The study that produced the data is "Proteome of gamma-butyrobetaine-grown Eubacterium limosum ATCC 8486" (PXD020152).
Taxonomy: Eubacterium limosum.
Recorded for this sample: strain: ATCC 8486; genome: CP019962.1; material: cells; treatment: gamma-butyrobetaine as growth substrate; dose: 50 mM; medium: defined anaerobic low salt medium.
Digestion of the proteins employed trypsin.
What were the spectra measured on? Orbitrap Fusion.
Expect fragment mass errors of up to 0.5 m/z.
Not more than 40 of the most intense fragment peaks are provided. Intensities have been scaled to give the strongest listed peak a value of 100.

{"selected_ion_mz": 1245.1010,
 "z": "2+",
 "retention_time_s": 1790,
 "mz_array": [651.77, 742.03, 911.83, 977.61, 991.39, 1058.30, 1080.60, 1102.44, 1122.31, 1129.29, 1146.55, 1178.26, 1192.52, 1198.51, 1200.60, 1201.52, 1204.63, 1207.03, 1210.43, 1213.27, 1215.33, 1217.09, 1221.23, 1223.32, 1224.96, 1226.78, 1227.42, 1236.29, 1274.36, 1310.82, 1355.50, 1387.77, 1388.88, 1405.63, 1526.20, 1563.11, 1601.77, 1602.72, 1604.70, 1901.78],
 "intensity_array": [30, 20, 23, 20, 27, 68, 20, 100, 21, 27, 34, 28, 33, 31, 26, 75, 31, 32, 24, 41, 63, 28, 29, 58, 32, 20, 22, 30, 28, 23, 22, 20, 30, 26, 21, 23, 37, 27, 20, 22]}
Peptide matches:
1. TLC[+57.0215]TILADKEEIGSYGSTGMQSK 60%
2. something else 40%
Precursor neutral mass: 2488.187 Da
Labelled peaks:
  1102.44 y11
  1215.33 y12
  1601.77 y15
  1058.30 y20^2
  1274.36 b11
  1387.77 b12
  1236.29 precursor-H2O^2
  1602.72 y15 M+1